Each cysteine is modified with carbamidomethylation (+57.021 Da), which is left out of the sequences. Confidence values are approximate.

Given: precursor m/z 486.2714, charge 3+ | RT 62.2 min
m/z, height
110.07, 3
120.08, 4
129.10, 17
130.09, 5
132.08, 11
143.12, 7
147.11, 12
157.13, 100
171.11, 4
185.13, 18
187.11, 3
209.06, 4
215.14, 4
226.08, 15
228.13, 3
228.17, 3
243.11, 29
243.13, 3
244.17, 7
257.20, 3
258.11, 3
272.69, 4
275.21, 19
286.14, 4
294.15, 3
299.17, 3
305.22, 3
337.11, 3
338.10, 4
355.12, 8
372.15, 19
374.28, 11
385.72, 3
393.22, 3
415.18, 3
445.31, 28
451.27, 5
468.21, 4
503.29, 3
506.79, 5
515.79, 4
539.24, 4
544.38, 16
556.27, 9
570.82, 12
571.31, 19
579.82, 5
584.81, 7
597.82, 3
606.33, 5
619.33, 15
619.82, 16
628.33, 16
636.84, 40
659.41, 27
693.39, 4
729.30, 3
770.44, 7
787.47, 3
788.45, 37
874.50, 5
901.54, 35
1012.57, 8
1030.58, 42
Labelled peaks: 129.10 is y1-H2O, 130.09 is y1-NH3, 143.12 is internal VA-CO, 147.11 is y1, 157.13 is a2, 171.11 is internal VA, 185.13 is b2, 215.14 is internal EL-CO, 228.13 is internal IN, 228.17 is internal VK, 243.11 is internal NQ, 243.13 is internal EL, 257.20 is y2-H2O, 258.11 is internal QE, 272.69 is y5++, 275.21 is y2, 286.14 is internal DVA, 299.17 is b3, 372.15 is internal NQE, 374.28 is y3, 385.72 is y7-H2O++, 415.18 is internal EDVA, 445.31 is y4, 451.27 is y8++, 506.79 is y9-H2O++, 515.79 is y9++, 539.24 is b5-NH3, 544.38 is y5, 556.27 is b5, 570.82 is y10-H2O++, 571.31 is y10-NH3++, 579.82 is y10++, 628.33 is y11-NH3++, 636.84 is y11++, 659.41 is y6, 693.39 is y12++, 770.44 is y7-H2O, 788.45 is y7, 901.54 is y8, 1012.57 is y9-H2O, 1030.58 is y9
Best hit: AINQELEDVAVKK, probability 0.99
PTMs: none | Precursor error: -0.6 ppm | Backbone bonds with an ion: 12 of 12 | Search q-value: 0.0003 | Protein match: Condensin complex subunit 1 (YCS4, Q06156) | Position in protein: 762-774 | Protein's organism: Saccharomyces cerevisiae | Precursor neutral mass: 1455.792 Da | Stretches of unproven order: none

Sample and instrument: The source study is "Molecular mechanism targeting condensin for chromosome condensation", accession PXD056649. The sample comes from Saccharomyces cerevisiae. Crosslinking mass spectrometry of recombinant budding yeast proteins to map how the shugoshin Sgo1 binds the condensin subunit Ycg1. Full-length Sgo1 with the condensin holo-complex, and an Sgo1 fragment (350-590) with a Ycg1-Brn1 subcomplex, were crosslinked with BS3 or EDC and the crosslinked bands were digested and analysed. Experimental condition: material: recombinant full-length Sgo1 with condensin holo-complex; treatment: BS3 crosslinking; extract: gel band, GluC then trypsin digest. Peptides were generated by digestion with trypsin. The data come from Orbitrap Fusion Lumos.